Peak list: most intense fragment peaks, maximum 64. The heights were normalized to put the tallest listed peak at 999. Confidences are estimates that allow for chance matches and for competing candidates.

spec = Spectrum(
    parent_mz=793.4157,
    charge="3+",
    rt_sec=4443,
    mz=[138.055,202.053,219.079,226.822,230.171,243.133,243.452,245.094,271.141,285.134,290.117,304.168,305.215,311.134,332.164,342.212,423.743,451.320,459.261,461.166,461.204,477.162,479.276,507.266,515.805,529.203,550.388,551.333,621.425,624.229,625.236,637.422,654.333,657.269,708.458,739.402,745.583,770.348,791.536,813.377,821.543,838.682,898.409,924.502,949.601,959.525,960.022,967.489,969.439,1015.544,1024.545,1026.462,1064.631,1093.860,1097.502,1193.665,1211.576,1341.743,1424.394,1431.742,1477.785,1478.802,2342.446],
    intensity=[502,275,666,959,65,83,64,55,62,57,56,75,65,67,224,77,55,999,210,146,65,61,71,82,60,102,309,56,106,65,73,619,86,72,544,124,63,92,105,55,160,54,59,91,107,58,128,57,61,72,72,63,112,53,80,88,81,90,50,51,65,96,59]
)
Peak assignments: 451.32 is y1; 219.08 is b2; 637.42 is y3; 708.46 is y4; 550.39 is y2; 332.16 is b3; 821.54 is y5; 960.02 is y16++ M+1; 739.40 is y10++; 1064.63 is y7; 949.60 is y6; 529.20 is int. HFED; 770.35 is b15-H2O++; 1193.67 is y8; 243.13 is int. IE; 304.17 is a3; 305.22 is whole tag; 461.20 is b4; 1477.79 is y10; 271.14 is int. AGAA; 959.53 is y16++; 285.13 is int. HF
Ranked matches:
  AM[Oxidation]IEAGAAAVHFEDQLASVK[TMTpro], probability 0.99
Calculated monoisotopic mass: 2377.2272 Da; Mass error: -0.8 ppm; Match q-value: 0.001; Measured neutral mass: 2377.225 Da; Order taken from the database: A1-M2, A5-V10, H11-F12

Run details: The digestion used trypsin. Instrument of acquisition: Orbitrap Fusion Lumos.